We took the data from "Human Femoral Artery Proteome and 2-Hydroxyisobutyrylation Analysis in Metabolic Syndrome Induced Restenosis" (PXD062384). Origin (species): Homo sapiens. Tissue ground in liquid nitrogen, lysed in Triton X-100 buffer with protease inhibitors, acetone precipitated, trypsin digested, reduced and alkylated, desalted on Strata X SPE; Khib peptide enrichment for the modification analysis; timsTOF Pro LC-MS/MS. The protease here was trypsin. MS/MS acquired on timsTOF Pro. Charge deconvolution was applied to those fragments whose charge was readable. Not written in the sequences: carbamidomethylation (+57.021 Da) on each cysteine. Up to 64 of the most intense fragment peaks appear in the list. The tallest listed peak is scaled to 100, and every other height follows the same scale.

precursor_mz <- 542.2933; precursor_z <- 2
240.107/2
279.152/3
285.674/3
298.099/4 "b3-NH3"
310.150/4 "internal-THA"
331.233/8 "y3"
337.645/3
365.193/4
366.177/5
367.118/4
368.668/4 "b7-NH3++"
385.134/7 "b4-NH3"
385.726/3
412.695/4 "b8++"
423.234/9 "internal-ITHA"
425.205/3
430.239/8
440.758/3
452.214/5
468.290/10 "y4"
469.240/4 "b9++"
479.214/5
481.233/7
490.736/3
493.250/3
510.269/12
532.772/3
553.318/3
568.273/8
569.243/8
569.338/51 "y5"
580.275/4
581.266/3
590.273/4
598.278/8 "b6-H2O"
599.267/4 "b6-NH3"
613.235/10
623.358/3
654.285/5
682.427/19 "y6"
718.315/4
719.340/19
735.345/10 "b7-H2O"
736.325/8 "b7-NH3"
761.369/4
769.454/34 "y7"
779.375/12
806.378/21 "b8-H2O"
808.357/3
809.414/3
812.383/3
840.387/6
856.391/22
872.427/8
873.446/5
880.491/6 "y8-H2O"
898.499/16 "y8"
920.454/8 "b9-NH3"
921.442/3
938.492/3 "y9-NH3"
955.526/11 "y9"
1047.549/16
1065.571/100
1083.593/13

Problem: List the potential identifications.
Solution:
1. QGESITHALK (confidence 99%)